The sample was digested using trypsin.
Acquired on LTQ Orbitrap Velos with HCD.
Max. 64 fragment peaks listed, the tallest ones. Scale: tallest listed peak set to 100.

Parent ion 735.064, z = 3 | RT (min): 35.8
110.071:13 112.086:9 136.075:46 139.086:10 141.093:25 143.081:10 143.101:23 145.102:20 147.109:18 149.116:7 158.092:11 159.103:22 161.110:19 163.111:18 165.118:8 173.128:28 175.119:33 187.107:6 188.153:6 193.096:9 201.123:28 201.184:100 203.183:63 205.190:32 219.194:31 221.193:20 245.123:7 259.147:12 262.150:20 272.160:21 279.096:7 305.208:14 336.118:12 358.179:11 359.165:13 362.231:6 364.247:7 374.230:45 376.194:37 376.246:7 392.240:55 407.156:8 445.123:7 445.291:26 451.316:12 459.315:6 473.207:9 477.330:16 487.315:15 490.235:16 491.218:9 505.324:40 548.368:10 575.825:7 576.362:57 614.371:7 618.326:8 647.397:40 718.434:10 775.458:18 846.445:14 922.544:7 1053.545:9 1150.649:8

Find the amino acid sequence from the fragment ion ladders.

Converting the precursor at m/z 735.064 (3+) to neutral mass gives 2202.170 Da.

y ladder from the C-terminus, baseline water + proton = 19.018:
y1 175.119: +156.101 = R
y2 262.150: +87.031 = S
y3 376.194: +114.044 = N
y4 490.235: +114.041 = N
y5 922.544: +432.309 = K(+304.21)
y7 1150.649: +228.105 = a gap that may be D + L/I, or E + V, or M + P, or N + N (this step gives no order)
Last y ion to whole peptide (MH+): 1052.53 = residues left unassigned

b ions: N-terminus first, starting mass one proton (1.007):
b1 392.240: +391.233 = S with the terminal +304.21
b2 505.324: +113.084 = L/I
b3 576.362: +71.038 = A
b4 647.397: +71.035 = A
b5 718.434: +71.037 = A
b6 775.458: +57.024 = G
b8 1053.545: +278.087 = a gap that may be D + Y, or M + M(+15.99) (this step gives no order)

These steps get as far as [iTRAQ8plex]-SLAAAG[278.087][228.105]K[iTRAQ8plex]NNSR, leaving the gaps open. Mass does not tell L from I, so L stands for either.

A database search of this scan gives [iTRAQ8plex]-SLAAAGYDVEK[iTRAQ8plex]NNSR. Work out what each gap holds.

278.087 Da is YD, whose residues add up to 278.090.
228.105 Da is VE, whose residues add up to 228.111.
Whole peptide: calculated 2202.185 Da, measured 2202.170.

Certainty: 0.99
Peaks accounted for:
b3	576.362
b1	392.240
imm Y	136.075
b2	505.324
b4	647.397
y3	376.194
y1	175.119
y2	262.150
b6	775.458
y4	490.235
a2	477.330
b2-18	487.315
tag ion	305.208
y3-17	359.165
int GYD	336.118
y3-18	358.179
y1-17	158.092
a3	548.368
b5	718.434
int AA	143.081
b8	1053.545
imm R-17	112.086
y4-17	473.207
int AGYD	407.156
y7	1150.649
y7^2	575.825
int YD	279.096
y2-17	245.123
a1	364.247
y5	922.544